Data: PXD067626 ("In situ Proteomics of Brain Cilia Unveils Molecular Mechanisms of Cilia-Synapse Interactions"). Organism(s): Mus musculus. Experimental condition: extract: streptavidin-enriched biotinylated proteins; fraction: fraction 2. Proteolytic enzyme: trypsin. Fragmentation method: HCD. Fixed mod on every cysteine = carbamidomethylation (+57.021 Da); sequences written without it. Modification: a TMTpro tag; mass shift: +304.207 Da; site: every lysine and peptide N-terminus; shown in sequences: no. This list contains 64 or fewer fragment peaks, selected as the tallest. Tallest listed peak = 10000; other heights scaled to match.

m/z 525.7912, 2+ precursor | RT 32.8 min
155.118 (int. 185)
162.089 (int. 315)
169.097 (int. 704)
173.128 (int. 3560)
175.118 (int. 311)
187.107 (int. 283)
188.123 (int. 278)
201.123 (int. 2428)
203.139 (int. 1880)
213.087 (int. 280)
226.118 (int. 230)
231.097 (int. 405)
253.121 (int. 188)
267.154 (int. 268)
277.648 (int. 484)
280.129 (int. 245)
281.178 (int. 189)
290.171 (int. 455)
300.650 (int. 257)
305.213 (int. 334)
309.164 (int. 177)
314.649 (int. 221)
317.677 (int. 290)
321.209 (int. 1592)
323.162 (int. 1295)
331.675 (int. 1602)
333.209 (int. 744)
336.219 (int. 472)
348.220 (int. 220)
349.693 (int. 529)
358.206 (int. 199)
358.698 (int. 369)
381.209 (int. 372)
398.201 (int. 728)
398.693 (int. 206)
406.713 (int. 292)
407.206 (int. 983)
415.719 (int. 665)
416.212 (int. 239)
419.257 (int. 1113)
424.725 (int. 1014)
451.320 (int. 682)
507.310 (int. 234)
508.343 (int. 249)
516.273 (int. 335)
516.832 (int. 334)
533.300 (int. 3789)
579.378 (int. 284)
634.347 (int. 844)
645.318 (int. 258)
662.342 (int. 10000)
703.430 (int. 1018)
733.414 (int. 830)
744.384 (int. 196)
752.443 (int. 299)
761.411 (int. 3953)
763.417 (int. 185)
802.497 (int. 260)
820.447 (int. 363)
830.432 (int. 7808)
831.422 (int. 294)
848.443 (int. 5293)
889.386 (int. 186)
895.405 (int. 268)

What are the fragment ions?
169.097 int. VS-H2O, 173.128 int. SL-CO, 187.107 int. VS, 201.123 int. SL, 203.139 y2, 290.171 y3, 305.213 tag ion, 419.257 b1, 516.273 b2-NH3, 533.300 b2, 634.347 a3, 645.318 b3-NH3, 662.342 b3, 733.414 a4, 744.384 b4-NH3, 761.411 b4, 820.447 a5, 830.432 b5-H2O, 831.422 b5-NH3, 848.443 b5

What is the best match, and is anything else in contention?
NNEVSLA
ID confidence: 98%